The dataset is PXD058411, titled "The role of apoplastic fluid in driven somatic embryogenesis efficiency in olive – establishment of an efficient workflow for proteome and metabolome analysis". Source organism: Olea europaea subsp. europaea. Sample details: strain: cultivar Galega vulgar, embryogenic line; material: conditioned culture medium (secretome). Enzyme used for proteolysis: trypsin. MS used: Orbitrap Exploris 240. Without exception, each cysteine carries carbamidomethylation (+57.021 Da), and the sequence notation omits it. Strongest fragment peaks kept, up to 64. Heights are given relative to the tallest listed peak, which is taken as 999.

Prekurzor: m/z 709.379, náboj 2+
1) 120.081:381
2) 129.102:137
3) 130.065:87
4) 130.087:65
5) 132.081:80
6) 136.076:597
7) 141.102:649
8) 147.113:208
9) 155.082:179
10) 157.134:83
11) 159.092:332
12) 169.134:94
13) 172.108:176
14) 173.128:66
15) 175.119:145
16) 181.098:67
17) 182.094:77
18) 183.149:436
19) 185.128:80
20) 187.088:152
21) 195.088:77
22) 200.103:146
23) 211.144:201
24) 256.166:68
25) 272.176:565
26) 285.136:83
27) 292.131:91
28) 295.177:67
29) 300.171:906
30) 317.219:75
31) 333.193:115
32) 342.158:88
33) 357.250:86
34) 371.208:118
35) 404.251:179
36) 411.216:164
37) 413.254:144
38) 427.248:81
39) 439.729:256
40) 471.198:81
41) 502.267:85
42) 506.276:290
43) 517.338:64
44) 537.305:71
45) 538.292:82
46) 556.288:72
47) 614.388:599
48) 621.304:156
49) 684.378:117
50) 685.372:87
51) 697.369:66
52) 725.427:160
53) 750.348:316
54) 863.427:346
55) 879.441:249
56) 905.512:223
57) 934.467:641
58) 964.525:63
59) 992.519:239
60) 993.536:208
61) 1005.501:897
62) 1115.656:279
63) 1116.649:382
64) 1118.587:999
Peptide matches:
#1 IWLAAIEDLMSR, 99%
Elemental formula: C64H104N16O18S | Intensity explained: 41% | Bonds covered: 8 of 11 | Protein's organism: Olea europaea | Neutral mass: 1416.743 Da
What each peak is:
1) 120.081:381 unassigned
2) 129.102:137 unassigned
3) 130.065:87 unassigned
4) 130.087:65 unassigned
5) 132.081:80 unassigned
6) 136.076:597 unassigned
7) 141.102:649 unassigned
8) 147.113:208 unassigned
9) 155.082:179 unassigned
10) 157.134:83 unassigned
11) 159.092:332 immonium W
12) 169.134:94 unassigned
13) 172.108:176 unassigned
14) 173.128:66 unassigned
15) 175.119:145 y1
16) 181.098:67 unassigned
17) 182.094:77 unassigned
18) 183.149:436 unassigned
19) 185.128:80 unassigned
20) 187.088:152 unassigned
21) 195.088:77 unassigned
22) 200.103:146 unassigned
23) 211.144:201 unassigned
24) 256.166:68 LAA internal
25) 272.176:565 a2
26) 285.136:83 unassigned
27) 292.131:91 unassigned
28) 295.177:67 unassigned
29) 300.171:906 b2
30) 317.219:75 unassigned
31) 333.193:115 unassigned
32) 342.158:88 unassigned
33) 357.250:86 unassigned
34) 371.208:118 WLA internal
35) 404.251:179 unassigned
36) 411.216:164 unassigned
37) 413.254:144 b3
38) 427.248:81 unassigned
39) 439.729:256 unassigned
40) 471.198:81 unassigned
41) 502.267:85 unassigned
42) 506.276:290 y4
43) 517.338:64 unassigned
44) 537.305:71 unassigned
45) 538.292:82 unassigned
46) 556.288:72 unassigned
47) 614.388:599 unassigned
48) 621.304:156 y5
49) 684.378:117 unassigned
50) 685.372:87 unassigned
51) 697.369:66 unassigned
52) 725.427:160 unassigned
53) 750.348:316 y6
54) 863.427:346 y7
55) 879.441:249 unassigned
56) 905.512:223 unassigned
57) 934.467:641 y8
58) 964.525:63 unassigned
59) 992.519:239 unassigned
60) 993.536:208 unassigned
61) 1005.501:897 y9
62) 1115.656:279 unassigned
63) 1116.649:382 unassigned
64) 1118.587:999 y10
Looks chimeric with: QALLEFHGIPIYQPLSGLK, charge 3, m/z 708.74; its peaks: 147.11 y1, 200.10 b2, 317.22 y3, 404.25 y4, 517.34 y5, 614.39 y6, 905.51 y8